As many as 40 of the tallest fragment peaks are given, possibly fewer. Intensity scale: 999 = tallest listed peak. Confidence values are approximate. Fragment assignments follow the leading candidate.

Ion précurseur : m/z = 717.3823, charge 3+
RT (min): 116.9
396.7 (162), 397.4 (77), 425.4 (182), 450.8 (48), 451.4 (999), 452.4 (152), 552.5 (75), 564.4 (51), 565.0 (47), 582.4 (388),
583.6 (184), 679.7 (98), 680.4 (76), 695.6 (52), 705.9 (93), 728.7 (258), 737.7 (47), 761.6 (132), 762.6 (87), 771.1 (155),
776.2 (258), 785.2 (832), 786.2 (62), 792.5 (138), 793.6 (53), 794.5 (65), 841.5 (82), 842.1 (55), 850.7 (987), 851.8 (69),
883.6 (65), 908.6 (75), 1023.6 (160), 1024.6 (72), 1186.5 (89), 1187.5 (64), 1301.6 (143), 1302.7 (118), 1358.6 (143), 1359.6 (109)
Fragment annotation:
396.7  y(4)++
425.4  y(5)++
451.4  y(1)
452.4  y(1) iso1
582.4  y(2)
583.6  y(2) iso1
679.7  b(9)++
728.7  b(10)++
761.6  b(4)
776.2  b(11)-H2O++
785.2  b(11)++
792.5  y(4)
793.6  y(4) iso1
841.5  b(12)-H2O++
850.7  b(12)++
908.6  b(5)
1023.6  b(6)
1024.6  b(6) iso1
1186.5  b(7)
1187.5  b(7) iso1
1301.6  b(8)
1302.7  b(8) iso1
1358.6  b(9)
1359.6  b(9) iso1
Best hit: [+304.2071]-VDIEFDYDGPLMK[+304.2071]
Probability correct: 0.99
Other contenders: nothing close
PTMs: a TMTpro tag on the N-terminus and a TMTpro tag on K13 | Chemical formula: C86[13C]14H154N16[15N]4O29S | Monoisotopic mass: 2149.1262 Da | Matched intensity: 84% | From protein: 4-aminobutyrate aminotransferase, mitochondrial (Abat, P61922) | Position in protein: 35-47 | Neutral mass: 2149.125 Da | Residues the ladder does not order: V1-E4

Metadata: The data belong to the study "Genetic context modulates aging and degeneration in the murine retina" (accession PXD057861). Origin (species): Mus musculus. Conditions of this sample: material: retina; mixed conditions: nine mouse strains at 4, 12 and 18 months, both sexes, plus pooled carrier channel. The digestion used trypsin. Fragmentation by CID; spectra measured on Orbitrap Eclipse. Fragment tolerance: 0.5 m/z.